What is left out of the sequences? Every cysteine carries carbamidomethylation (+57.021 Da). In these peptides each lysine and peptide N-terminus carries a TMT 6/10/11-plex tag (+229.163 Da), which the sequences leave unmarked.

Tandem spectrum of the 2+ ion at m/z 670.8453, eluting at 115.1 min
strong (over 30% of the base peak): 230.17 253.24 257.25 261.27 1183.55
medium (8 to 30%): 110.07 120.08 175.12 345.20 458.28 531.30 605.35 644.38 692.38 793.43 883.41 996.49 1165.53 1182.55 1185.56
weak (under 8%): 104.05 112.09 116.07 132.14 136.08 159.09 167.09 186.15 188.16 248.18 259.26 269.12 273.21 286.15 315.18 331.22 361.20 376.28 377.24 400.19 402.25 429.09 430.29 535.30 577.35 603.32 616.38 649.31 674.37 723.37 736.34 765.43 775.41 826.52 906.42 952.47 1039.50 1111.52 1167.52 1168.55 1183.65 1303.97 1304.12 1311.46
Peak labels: 104.05 imm M | 112.09 imm R-17 | 120.08 imm F | 175.12 y1 | 230.17 whole tag | 286.15 y2-17 | 345.20 b1 | 400.19 y3-17 | 430.29 a2 | 458.28 b2 | 577.35 a3 | 605.35 b3 | 649.31 y5 | 674.37 b4-18 | 692.38 b4 | 736.34 y6 | 765.43 a5 | 775.41 b5-18 | 793.43 b5 | 883.41 y7 | 996.49 y8
Peptide call: DLFSTMNQR
Match confidence: near certain
PTMs: only the fixed ones; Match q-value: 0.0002; From protein: Amine oxidase (MGAL_10B022250, A0A8B6CEB9); Measured neutral mass: 1339.676 Da; Residues the ladder does not order: M6-Q8

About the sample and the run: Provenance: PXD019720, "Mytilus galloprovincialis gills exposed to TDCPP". The sample was prepared from Mytilus galloprovincialis. Proteolysis was carried out with trypsin. Recorded on LTQ Orbitrap Elite.